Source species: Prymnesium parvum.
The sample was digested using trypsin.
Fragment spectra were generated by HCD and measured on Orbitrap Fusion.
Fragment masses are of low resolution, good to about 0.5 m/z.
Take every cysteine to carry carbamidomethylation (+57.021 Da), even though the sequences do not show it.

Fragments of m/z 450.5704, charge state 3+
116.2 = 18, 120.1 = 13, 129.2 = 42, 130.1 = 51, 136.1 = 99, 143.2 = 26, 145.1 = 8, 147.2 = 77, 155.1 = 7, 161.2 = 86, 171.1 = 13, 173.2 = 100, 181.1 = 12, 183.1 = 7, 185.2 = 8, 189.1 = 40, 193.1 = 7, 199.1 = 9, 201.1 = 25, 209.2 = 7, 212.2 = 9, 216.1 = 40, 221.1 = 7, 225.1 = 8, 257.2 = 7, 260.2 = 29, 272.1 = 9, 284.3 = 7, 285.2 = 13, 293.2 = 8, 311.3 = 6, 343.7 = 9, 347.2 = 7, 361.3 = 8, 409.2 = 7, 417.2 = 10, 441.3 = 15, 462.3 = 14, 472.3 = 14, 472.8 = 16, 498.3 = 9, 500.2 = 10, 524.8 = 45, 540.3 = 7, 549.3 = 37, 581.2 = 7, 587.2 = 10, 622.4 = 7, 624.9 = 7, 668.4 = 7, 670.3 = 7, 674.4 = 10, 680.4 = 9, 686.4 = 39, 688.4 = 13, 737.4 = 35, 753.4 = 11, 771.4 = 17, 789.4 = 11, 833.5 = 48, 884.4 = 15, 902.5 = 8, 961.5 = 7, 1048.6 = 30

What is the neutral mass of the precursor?
1348.689 Da = 3 × (m/z − 1.00728).

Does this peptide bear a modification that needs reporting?
No, nothing to report.

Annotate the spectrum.
147.2 y1+; 260.2 y2+; 361.3 y3+; 181.1 y3++; 462.3 y4+; 549.3 y5+; 686.4 y6+; 343.7 y6++; 833.5 y7+; 961.5 y8+; 1048.6 y9+; 524.8 y9++; 581.2 y10++; 624.9 y11++; 189.1 b2+; 129.2 y1-H2O+; 130.1 y1-NH3+; 668.4 y6-H2O+; 472.3 y8-H2O++; 171.1 b2-H2O+; 284.3 b3-H2O+; 500.2 b5-NH3+; 161.2 a2+; 417.2 y7++ or y11+++; 120.1 immonium F

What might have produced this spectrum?
1) TSISQFHSTTIK (99%)